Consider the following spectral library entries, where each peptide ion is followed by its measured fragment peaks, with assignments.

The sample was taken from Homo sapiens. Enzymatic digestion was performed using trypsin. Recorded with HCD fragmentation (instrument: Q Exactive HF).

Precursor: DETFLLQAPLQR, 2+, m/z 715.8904
101.072 (13)(immonium Q) 102.056 (11)(immonium E) 110.072 (17) 120.082 (85)(immonium F) 129.103 (20)
130.087 (11) 136.076 (39) 143.118 (11) 147.113 (18) 157.134 (11)
159.092 (8) 169.134 (18) 171.113 (8) 173.129 (11) 175.120 (26)(y1)
177.103 (33) 185.130 (8) 197.129 (76) 199.181 (10) 201.124 (14)
205.098 (22) 221.129 (24) 229.119 (7) 232.141 (40) 245.077 (9)(b2)
249.125 (14) 250.118 (11) 262.119 (19) 278.115 (9) 282.218 (14)
310.214 (40) 325.190 (12) 328.115 (15)(b3-H2O) 345.227 (23) 346.126 (10)(b3)
381.195 (11) 396.261 (11) 424.257 (100) 444.293 (8) 475.185 (11)(b4-H2O)
513.317 (19)(y4) 559.326 (44) 584.355 (20)(y5) 587.322 (56) 604.350 (14)
616.316 (8) 652.851 (12) 684.847 (13) 698.352 (16) 710.365 (18)
712.412 (26)(y6) 742.363 (17) 759.893 (11) 760.406 (9) 791.900 (12)
824.406 (8) 825.503 (26)(y7) 856.421 (12) 856.909 (8) 859.938 (13)
891.934 (14) 938.594 (14) 944.967 (8) 976.965 (7)
Certainty: 99%